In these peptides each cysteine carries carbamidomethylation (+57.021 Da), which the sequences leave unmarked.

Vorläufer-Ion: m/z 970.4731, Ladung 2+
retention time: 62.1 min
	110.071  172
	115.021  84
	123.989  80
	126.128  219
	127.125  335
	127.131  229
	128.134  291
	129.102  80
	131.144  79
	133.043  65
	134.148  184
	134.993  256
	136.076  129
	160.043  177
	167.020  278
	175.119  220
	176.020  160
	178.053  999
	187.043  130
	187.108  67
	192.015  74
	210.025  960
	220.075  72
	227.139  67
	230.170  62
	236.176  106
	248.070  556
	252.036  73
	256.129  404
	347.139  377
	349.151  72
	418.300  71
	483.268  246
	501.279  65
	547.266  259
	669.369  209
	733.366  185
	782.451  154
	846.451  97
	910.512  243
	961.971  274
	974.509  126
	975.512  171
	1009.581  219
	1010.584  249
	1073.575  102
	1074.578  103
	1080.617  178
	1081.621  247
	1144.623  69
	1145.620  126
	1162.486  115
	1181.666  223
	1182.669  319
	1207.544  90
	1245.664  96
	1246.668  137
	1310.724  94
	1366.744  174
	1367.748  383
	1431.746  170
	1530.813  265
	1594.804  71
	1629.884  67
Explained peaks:
133.043: immonium C(cam)
136.076: immonium Y
175.119: y1
220.075: a2
248.070: b2
347.139: b3
349.151: int YGQ
483.268: y5-CH4SO
547.266: y5
669.369: y7-CH4SO
733.366: y7
782.451: y8-CH4SO
846.451: y8
910.512: y9-CH4SO
974.509: y9
1009.581: y10-CH4SO
1010.584: y10-CH4SO isotope
1073.575: y10
1074.578: y10 isotope
1080.617: y11-CH4SO
1144.623: y11
1181.666: y12-CH4SO
1182.669: y12-CH4SO isotope
1245.664: y12
1246.668: y12 isotope
1366.744: y14-CH4SO
Suggested sequence: SCVYGQTAVQLSVGPM[Oxidation]AR
Assignment confidence: 0.99
Modifications: oxidation on M16
Bond coverage: 10 of 17
Organism: Mus musculus
Observed mass: 1938.932 Da

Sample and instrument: Species listed for the study: Acyrthosiphon pisum and Mus musculus. Conditions of this sample: material: tissue membrane protein fraction (pooled TMT mix of six tissues); tmt channels: kidney, heart, brain, liver, brown adipose tissue, white adipose tissue (2 replicates each), tissue mixture; extract: SDC-ACE enriched de-palmitoylated peptides; method: TMTpro labelling, high pH RP fractionation, Orbitrap Exploris 480, HCD; fraction: high pH fraction 01. The peptides result from digestion with trypsin. The data were collected using HCD fragmentation.